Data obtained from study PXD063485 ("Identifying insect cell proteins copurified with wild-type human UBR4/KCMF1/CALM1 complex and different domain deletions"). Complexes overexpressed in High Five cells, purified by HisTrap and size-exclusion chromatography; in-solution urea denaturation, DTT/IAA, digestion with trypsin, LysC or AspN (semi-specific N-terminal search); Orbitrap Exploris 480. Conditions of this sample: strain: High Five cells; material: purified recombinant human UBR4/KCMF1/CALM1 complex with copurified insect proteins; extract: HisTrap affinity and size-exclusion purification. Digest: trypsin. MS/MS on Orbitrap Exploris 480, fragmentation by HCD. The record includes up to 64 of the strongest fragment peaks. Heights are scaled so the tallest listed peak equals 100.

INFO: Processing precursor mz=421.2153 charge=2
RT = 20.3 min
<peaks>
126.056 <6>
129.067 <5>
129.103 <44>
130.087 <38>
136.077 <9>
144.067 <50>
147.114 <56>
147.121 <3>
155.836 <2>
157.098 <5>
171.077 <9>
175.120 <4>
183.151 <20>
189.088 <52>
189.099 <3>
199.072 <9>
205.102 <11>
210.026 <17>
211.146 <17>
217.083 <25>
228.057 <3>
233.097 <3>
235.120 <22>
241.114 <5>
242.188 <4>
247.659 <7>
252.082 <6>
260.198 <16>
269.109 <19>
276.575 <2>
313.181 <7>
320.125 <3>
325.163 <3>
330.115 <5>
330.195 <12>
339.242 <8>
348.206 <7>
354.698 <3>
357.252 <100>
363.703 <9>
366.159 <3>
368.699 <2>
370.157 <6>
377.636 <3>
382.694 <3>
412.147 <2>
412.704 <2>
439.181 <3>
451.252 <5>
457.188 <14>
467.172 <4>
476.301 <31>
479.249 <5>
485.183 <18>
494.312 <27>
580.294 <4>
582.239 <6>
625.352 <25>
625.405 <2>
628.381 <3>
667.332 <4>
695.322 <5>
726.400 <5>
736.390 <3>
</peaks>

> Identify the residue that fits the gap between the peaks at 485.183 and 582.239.
It works out to 97.056, which fits proline (P) (residue mass 97.053).

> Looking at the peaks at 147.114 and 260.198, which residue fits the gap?
The peaks are 113.084 apart, matching leucine or isoleucine (L/I) with residue mass 113.084.

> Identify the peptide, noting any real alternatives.
1. DTMHPLK (0.99)

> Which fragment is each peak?
* 147.11 = y1
* 260.20 = y2
* 357.25 = y3
* 494.31 = y4
* 247.66 = y4²⁺
* 625.35 = y5
* 313.18 = y5²⁺
* 726.40 = y6
* 363.70 = y6²⁺
* 217.08 = b2
* 485.18 = b4
* 582.24 = b5
* 695.32 = b6
* 129.10 = y1-H2O
* 130.09 = y1-NH3
* 242.19 = y2-H2O
* 339.24 = y3-H2O
* 476.30 = y4-H2O
* 354.70 = y6-H2O²⁺
* 199.07 = b2-H2O
* 330.12 = b3-H2O
* 467.17 = b4-H2O
* 189.09 = a2
* 457.19 = a4
* 412.70 = p-NH3²⁺
* 183.15 = internal PL-CO
* 205.10 = internal TM-CO
* 211.15 = internal PL
* 233.10 = internal TM
* 235.12 = internal HP
* 241.11 = internal MH-CO
* 269.11 = internal MH
* 348.21 = internal HPL
* 366.16 = internal MHP
* 370.16 = internal TMH
* 479.25 = internal MHPL

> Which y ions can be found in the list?
y1, y2, y3, y4, y5 and y6.

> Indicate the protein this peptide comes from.
DnaJ homolog subfamily A member 2-like (LOC113501015, A0A7E5WAV9), residues 109 to 115.

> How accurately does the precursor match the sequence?
We calculate m/z 421.2155, so the error is -0.4 ppm.